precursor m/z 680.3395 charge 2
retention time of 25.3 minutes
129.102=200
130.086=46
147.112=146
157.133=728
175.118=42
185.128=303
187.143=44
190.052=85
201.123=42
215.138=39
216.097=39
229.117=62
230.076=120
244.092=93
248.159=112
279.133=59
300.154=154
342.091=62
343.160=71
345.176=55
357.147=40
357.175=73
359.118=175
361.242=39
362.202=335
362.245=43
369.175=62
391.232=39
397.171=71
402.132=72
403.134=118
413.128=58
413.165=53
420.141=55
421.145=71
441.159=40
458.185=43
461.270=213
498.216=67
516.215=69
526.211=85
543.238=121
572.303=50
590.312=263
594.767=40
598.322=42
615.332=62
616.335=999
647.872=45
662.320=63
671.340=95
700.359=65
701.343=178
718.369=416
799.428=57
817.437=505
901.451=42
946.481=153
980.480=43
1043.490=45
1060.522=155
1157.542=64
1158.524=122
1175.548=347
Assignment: ALDNEVQEVNTK (99%)
Theoretical neutral mass: 1358.6678 Da | Precursor error: -2.4 ppm | Matched intensity: 69% | Observed mass: 1358.664 Da
Peaks accounted for:
129.102=200 (y1-H2O)
130.086=46 (y1-NH3)
147.112=146 (y1)
157.133=728 (a2)
175.118=42 (unknown)
185.128=303 (b2)
187.143=44 (unknown)
190.052=85 (unknown)
201.123=42 (internal LD-CO)
215.138=39 (unknown)
216.097=39 (internal NT)
229.117=62 (internal LD)
230.076=120 (internal DN)
244.092=93 (internal NE)
248.159=112 (y2)
279.133=59 (unknown)
300.154=154 (b3)
342.091=62 (unknown)
343.160=71 (internal LDN)
345.176=55 (y3-NH3)
357.147=40 (unknown)
357.175=73 (internal EVQ)
359.118=175 (internal DNE)
361.242=39 (unknown)
362.202=335 (y3)
362.245=43 (unknown)
369.175=62 (unknown)
391.232=39 (unknown)
397.171=71 (b4-NH3)
402.132=72 (unknown)
403.134=118 (unknown)
413.128=58 (unknown)
413.165=53 (unknown)
420.141=55 (unknown)
421.145=71 (unknown)
441.159=40 (unknown)
458.185=43 (internal DNEV)
461.270=213 (y4)
498.216=67 (unknown)
516.215=69 (unknown)
526.211=85 (b5-NH3)
543.238=121 (b5)
572.303=50 (y5-H2O)
590.312=263 (y5)
594.767=40 (unknown)
598.322=42 (unknown)
615.332=62 (unknown)
616.335=999 (unknown)
647.872=45 (unknown)
662.320=63 (unknown)
671.340=95 (unknown)
700.359=65 (y6-H2O)
701.343=178 (y6-NH3)
718.369=416 (y6)
799.428=57 (y7-H2O)
817.437=505 (y7)
901.451=42 (unknown)
946.481=153 (y8)
980.480=43 (unknown)
1043.490=45 (y9-NH3)
1060.522=155 (y9)
1157.542=64 (y10-H2O)
1158.524=122 (y10-NH3)
1175.548=347 (y10)

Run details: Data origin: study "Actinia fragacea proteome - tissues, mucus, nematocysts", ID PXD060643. Sample from Actinia fragacea. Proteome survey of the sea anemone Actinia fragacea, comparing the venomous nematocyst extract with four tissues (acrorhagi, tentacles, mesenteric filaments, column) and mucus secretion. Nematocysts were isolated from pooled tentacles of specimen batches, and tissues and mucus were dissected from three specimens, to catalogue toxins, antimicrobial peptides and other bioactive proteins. The sample: extract: SDT buffer protein extract, trypsin digest. Protease for the digest: trypsin. Instrument used: Q Exactive HF.